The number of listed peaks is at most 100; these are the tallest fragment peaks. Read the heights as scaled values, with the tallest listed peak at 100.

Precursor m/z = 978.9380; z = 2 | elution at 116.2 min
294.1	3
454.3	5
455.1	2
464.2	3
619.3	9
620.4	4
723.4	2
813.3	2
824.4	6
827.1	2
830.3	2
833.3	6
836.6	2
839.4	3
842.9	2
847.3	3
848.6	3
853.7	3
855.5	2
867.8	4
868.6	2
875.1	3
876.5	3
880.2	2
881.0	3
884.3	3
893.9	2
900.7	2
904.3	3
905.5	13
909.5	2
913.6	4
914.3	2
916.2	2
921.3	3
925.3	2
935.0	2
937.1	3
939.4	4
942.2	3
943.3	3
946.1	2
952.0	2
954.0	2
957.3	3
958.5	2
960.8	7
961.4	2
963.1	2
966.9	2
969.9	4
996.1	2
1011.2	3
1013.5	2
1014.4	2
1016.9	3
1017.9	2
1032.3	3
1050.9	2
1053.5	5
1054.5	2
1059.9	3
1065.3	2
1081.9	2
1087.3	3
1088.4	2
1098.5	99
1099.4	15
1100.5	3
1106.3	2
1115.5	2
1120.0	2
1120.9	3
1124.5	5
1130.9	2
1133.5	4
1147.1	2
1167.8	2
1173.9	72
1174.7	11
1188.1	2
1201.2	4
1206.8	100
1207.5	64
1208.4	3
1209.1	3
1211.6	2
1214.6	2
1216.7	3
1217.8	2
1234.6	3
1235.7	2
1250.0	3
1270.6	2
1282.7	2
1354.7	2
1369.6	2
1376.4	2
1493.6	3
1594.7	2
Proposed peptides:
1) LPSASDDFAAGTTC(+57.02)VTTGW, probability 90%
Molecular formula: C84H125N21O31S
Monoisotopic mass: 1955.8571 Da
Precursor error: +2.2 ppm
Share of listed intensity explained: 8%
Cleavages seen: 6 of 18
Order not fixed by the main ion series: L1-F8, A10-T12, C14-V15, T17-W19
Matched peaks:
* 464.2 = y4
* 723.4 = y6
* 824.4 = y7
* 833.3 = b8
* 876.5 = a9
* 1053.5 = y10
* 1054.5 = y10 13C
* 1115.5 = b12-H2O
* 1124.5 = y11
* 1133.5 = b12
* 1234.6 = b13
* 1235.7 = b13 13C
* 1493.6 = b15
* 1594.7 = b16

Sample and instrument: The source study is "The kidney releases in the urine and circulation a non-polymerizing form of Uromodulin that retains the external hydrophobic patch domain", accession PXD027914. Species of origin: Homo sapiens. The sample: method: Orbitrap Fusion Lumos, chymotrypsin digest, CID. Cleavage enzyme: chymotrypsin. Peptides were fragmented with CID. The fragment scans are low resolution (about ±0.5 m/z).